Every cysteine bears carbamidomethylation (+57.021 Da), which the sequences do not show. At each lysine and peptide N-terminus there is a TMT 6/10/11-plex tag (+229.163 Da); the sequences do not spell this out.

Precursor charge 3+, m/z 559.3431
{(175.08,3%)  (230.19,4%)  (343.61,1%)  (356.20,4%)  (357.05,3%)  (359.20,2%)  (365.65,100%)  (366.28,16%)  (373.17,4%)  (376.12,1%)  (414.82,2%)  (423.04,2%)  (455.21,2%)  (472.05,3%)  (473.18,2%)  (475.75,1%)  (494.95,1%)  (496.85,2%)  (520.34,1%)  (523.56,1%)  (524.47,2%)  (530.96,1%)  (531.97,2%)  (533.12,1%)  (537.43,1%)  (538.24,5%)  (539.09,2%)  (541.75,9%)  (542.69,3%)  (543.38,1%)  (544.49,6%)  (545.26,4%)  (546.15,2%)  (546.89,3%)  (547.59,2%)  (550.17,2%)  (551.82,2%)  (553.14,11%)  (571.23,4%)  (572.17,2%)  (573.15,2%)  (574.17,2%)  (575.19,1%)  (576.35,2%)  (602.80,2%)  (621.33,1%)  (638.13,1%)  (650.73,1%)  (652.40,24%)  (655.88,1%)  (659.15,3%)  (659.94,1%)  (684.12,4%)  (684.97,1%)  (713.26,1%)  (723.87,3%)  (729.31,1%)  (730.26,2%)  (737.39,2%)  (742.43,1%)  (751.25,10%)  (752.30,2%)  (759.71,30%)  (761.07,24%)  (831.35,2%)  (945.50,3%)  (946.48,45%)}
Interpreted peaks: {"y1": 175.08, "y3-NH3": 356.20, "b1": 359.20, "y4(2+)": 365.65, "y3": 373.17, "b3": 571.23, "b3 iso1": 572.17, "b7(2+)": 652.40, "y4": 730.26, "b9(2+)": 751.25, "b6": 946.48}
Likeliest peptide: ELVLFDKPTR - 70%; else EIVLFDKPTR - 30%
The I/L forms fit the peaks equally well.

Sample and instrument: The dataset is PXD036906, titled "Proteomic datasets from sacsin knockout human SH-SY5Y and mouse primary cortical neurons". The specimen is from Mus musculus. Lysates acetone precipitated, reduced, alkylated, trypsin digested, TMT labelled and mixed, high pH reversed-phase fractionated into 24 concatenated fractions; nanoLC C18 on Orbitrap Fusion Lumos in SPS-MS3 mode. The protease used was trypsin. Which fragmentation method? CID. Expect fragment mass errors of up to 0.5 m/z.